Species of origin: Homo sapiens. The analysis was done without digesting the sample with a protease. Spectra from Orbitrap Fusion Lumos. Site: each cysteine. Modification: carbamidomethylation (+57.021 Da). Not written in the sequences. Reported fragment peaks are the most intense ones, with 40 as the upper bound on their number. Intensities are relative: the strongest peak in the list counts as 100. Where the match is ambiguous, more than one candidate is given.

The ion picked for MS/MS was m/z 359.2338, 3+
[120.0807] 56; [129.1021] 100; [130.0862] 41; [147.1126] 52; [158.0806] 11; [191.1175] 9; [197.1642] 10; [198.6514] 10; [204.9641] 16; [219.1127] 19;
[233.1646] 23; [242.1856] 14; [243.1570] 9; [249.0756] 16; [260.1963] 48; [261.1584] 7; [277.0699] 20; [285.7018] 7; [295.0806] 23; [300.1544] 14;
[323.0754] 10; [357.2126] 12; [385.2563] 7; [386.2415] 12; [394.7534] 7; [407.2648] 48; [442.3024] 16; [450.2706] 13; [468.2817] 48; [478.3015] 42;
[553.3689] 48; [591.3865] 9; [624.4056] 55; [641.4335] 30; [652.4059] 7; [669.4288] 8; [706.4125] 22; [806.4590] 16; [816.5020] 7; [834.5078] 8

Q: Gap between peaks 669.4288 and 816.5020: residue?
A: Observed difference: 147.0732. Matching residue: phenylalanine (F). Residue mass: 147.0684.

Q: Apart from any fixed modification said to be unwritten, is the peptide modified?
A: No modification to report.

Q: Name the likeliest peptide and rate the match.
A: KLKDLAFLK
Confidence in the match: secure, 99%

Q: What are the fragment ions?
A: {"120.0807": "imm(F)", "129.1021": "y1-H2O", "130.0862": "y1-NH3", "147.1126": "y1", "191.1175": "AF-CO internal", "219.1127": "AF internal", "233.1646": "FL-CO internal", "242.1856": "b2", "243.1570": "b4++", "260.1963": "y2", "261.1584": "FL internal", "300.1544": "DLA internal", "357.2126": "LKD internal", "407.2648": "y3", "468.2817": "b4-NH3", "478.3015": "y4", "591.3865": "y5", "641.4335": "a6", "652.4059": "b6-NH3", "669.4288": "b6", "706.4125": "y6", "816.5020": "b7", "834.5078": "y7"}

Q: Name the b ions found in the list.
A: b2, b4, b6 and b7.

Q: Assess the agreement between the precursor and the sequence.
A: The calculated m/z equals 359.2340; accordingly, the error equals -0.5 ppm.